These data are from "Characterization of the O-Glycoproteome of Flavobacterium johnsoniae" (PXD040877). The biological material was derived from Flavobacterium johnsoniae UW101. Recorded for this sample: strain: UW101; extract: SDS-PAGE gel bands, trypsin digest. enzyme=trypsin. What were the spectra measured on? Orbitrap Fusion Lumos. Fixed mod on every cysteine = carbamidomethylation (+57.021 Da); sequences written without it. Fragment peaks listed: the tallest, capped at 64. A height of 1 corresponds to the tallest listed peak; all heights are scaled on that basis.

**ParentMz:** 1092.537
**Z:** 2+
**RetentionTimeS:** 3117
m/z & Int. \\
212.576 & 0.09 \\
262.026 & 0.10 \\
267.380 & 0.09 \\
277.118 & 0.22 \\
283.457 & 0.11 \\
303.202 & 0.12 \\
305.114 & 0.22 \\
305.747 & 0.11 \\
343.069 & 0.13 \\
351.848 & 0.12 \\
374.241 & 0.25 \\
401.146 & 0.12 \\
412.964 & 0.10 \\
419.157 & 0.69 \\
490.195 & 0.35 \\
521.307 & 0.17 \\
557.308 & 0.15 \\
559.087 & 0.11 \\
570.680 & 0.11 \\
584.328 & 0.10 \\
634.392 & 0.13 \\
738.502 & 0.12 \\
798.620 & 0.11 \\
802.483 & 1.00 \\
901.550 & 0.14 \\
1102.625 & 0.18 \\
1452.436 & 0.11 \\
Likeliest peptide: [+42.0106]-DFNALNSDYNSVPALFAGVK (prob. 0.85)
Modifications: acetylation on the N-terminus; Calculated mass: 2183.0535 Da; Matched intensity: 71%; Backbone bonds with an ion: 10 of 19
Assigned peaks:
277.12  a2
303.20  y3
305.11  b2
374.24  y4
401.15  b3-H2O
419.16  b3
490.20  b4
521.31  y5
557.31  PALFAG internal
634.39  y6
802.48  y8
901.55  y9
1102.63  y11